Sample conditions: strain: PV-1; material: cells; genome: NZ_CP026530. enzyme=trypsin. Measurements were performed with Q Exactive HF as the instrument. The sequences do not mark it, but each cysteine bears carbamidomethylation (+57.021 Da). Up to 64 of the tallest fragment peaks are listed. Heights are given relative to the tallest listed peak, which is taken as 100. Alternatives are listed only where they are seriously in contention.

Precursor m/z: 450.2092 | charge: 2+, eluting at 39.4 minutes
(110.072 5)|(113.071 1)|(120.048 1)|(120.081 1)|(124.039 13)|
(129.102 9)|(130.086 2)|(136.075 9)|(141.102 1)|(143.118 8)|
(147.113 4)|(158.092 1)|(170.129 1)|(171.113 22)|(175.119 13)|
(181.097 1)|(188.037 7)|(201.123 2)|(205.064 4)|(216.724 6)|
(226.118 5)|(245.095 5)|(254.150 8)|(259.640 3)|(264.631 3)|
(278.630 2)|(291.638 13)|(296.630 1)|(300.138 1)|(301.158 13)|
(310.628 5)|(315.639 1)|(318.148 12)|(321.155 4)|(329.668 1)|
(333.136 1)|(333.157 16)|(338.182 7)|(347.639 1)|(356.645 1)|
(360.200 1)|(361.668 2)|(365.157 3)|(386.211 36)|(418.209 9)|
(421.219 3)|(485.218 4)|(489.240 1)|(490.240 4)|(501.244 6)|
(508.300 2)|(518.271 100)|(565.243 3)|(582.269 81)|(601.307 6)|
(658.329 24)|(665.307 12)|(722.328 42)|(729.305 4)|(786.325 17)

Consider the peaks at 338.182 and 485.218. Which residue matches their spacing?
Observed difference: 147.036. Matching residue: methionine (M) with oxidation. Residue mass: 147.035.

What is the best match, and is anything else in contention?
LGM(ox)PM(ox)YR, 99%

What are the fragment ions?
  518.27 y4-CH4SO
  582.27 y4
  722.33 y6-CH4SO
  171.11 b2
  786.33 y6
  333.16 y5-CH4SO^2+
  291.64 y4^2+
  175.12 y1
  318.15 b3
  665.31 y5-CH4SO
  418.21 parent-CH4SO^2+
  136.08 Y immonium
  254.15 b3-CH4SO
  143.12 a2
  338.18 y2
  729.31 y5
  321.16 y2-NH3
  485.22 y3
  259.64 y4-CH4SO^2+
  565.24 y4-NH3
  421.22 y3-CH4SO
  365.16 y5^2+
  158.09 y1-NH3
  300.14 b3-H2O
  356.65 y5-NH3^2+